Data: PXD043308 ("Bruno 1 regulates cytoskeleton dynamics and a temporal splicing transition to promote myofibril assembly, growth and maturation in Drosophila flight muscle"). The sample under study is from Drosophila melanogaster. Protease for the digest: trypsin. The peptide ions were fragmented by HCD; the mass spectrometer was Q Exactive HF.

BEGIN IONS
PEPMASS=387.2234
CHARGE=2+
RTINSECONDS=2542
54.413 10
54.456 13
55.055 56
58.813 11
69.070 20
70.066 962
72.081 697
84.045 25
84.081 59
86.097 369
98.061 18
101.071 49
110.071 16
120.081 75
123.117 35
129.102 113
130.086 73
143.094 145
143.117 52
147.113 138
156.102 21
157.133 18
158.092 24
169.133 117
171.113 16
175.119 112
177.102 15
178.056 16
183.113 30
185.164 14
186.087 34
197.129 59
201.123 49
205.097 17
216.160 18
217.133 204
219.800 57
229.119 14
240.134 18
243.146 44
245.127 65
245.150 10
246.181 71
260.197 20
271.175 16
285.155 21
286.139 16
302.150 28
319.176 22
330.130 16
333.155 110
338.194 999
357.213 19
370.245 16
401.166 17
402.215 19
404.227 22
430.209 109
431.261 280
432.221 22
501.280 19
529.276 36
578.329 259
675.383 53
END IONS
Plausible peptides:
1) IDVDALK (uncertain, 40%)
2) IDGEVLK (outside chance, 10%)
Another sequence also explains some of the peaks.
What each peak is for the leading candidate: [(72.08, "immonium V"), (84.08, "immonium K-NH3"), (86.10, "immonium L/I"), (129.10, "y1-H2O"), (130.09, "y1-NH3"), (147.11, "y1"), (201.12, "a2"), (229.12, "b2"), (260.20, "y2"), (286.14, "int VDA"), (330.13, "int DVD"), (401.17, "int DVDA")]